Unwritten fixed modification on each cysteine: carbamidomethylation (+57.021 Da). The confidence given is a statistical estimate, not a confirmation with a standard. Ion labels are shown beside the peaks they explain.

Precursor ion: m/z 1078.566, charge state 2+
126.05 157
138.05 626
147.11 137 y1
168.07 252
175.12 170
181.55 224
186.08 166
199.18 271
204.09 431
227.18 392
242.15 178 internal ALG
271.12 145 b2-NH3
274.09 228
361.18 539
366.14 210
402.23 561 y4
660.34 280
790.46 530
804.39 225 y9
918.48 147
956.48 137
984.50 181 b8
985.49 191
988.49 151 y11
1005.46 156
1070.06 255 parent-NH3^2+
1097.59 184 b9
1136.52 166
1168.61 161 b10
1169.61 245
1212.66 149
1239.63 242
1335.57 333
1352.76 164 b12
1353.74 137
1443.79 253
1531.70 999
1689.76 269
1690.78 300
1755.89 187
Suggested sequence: MRYVASYLLAALGGNSSPSAK, probability 90%
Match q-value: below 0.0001 | Protein match: Large ribosomal subunit protein P2 (RPLP2, P05387) | Protein positions: 1-21 | Precursor neutral mass: 2155.117 Da | Order taken from the database: M1-L8, A11-L12, G13-S17, P18-A20

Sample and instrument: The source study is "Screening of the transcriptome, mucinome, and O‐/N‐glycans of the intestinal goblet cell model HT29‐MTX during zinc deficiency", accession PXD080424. Sample source (organism): Homo sapiens. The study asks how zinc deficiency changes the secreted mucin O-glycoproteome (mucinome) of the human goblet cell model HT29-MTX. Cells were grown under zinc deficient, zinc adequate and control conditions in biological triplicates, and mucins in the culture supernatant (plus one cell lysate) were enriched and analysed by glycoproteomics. Cleaved with trypsin. The measurements used Orbitrap Eclipse as the mass spectrometer and HCD for fragmentation.